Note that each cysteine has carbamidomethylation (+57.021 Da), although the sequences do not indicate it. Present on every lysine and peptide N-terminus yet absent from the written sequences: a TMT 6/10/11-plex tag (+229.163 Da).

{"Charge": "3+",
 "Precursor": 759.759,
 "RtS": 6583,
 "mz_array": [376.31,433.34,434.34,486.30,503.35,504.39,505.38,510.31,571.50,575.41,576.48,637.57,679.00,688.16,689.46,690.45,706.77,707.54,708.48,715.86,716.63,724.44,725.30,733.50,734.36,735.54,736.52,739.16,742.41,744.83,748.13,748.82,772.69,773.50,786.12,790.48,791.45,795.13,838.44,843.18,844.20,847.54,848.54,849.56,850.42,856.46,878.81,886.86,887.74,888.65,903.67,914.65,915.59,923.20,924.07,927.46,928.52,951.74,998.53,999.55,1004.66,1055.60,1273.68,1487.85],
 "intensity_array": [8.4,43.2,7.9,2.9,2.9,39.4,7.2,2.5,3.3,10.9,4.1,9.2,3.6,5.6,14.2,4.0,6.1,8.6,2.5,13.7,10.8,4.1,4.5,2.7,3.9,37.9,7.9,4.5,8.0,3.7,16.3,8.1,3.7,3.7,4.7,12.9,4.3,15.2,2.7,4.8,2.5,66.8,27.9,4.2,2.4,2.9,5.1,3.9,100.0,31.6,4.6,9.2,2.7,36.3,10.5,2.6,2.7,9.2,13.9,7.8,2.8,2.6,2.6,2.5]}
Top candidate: QNVYIPGSNATLTNAAGK (high, 99%)
Share of listed intensity explained: 70%; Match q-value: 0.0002
Ions assigned:
y1+ +K 376.31
y2+ +G 433.34
y3+ +A 504.39
y4+ +A 575.41
y5+ +N 689.46
y6+ +T 790.48
y8+ +TL 1004.66
y13++ 715.86
b3+ +QNV 571.50
b4+ +Y 734.36
b5+ +I 847.54
b10+ 1273.68
b10++ 637.57
b12+ +TL 1487.85
b13++ +T 795.13
b15++ +NA 887.74
b16++ +A 923.20
y6-NH3+ 773.50
b6-NH3+ 927.46
b11-H2O++ 679.00
b12-H2O++ 735.54
b13-H2O++ 786.12
b17++ or y17-H2O++ 951.74
y2+ isotope 434.34
y3+ isotope 505.38
y4+ isotope 576.48
y5+ isotope 690.45
y6+ isotope 791.45
b5+ isotope 848.54

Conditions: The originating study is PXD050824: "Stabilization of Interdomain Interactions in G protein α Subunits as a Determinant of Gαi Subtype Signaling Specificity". The analysed material came from Homo sapiens. For digestion, trypsin was used. The spectra come from Orbitrap Fusion, and fragmentation was by CID. Low-resolution MS/MS; allow 0.5 m/z on fragment masses.